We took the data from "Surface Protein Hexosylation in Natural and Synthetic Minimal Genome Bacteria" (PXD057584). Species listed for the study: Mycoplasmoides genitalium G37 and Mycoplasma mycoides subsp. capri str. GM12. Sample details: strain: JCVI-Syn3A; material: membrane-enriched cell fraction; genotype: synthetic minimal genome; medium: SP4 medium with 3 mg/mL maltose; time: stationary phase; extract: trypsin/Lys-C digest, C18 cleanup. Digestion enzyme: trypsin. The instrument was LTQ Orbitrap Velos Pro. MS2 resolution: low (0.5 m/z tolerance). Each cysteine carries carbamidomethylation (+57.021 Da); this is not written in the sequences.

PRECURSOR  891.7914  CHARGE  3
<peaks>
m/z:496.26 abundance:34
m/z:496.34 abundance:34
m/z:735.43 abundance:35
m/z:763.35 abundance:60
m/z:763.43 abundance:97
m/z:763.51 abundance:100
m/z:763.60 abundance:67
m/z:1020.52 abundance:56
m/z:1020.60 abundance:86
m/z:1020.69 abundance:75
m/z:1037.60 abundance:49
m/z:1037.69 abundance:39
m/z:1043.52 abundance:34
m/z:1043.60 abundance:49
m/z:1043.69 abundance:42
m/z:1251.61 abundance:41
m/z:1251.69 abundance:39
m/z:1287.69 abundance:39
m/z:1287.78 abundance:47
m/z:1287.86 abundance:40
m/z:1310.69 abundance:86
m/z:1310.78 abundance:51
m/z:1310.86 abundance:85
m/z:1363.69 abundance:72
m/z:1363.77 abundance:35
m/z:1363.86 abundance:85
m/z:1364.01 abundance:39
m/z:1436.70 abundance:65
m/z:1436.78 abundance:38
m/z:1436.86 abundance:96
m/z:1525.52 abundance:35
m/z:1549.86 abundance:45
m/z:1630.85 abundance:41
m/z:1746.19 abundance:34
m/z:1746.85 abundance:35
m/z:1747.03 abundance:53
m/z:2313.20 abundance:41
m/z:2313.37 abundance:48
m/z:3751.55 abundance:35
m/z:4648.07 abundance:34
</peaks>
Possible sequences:
  RTQIFSTATDNQPAVDINVLQGER	low
Neutral mass: 2672.352 Da
Marked peaks: y9 at 1043.60 | y12 at 1310.69 | b12 at 1363.86 | b15 at 1630.85 | b21 at 2313.37